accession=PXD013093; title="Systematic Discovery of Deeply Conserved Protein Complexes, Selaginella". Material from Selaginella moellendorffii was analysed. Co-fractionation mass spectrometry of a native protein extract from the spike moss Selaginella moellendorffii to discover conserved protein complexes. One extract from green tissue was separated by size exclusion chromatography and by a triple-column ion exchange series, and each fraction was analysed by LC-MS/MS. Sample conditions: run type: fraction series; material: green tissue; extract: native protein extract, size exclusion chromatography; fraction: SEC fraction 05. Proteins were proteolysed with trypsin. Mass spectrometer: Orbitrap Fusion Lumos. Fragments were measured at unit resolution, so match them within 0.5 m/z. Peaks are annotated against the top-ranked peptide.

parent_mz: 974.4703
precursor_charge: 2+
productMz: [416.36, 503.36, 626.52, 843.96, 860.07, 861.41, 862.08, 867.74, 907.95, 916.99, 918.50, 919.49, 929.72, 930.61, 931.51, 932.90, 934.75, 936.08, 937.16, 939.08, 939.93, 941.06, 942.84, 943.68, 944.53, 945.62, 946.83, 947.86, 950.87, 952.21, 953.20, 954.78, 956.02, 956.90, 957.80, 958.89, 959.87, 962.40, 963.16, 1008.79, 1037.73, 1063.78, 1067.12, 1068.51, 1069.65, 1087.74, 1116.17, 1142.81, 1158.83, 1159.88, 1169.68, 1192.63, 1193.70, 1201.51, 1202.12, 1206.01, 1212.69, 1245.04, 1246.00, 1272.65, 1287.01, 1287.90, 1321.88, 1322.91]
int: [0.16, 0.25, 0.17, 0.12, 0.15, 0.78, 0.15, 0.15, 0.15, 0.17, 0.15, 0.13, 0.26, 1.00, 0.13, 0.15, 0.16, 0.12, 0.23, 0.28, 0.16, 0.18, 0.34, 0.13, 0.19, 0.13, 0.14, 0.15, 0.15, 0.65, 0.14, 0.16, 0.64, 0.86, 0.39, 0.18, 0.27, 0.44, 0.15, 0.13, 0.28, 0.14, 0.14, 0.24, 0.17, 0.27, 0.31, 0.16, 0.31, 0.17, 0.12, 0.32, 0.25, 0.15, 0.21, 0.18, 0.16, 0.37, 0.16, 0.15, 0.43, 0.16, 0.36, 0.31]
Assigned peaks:
861.41  b9 or y7
1287.01  y12
1158.83  y10
1087.74  y9 or b11
1159.88  y10 iso1
860.07  y16²⁺
Peptide call: DNDM(+15.99)AVGAALLSLEIEDR - 90%
PTMs: oxidation on M4
Molecular formula: C80H134N22O32S
Calculated mass: 1946.9255 Da
Bonds covered: 3 of 17
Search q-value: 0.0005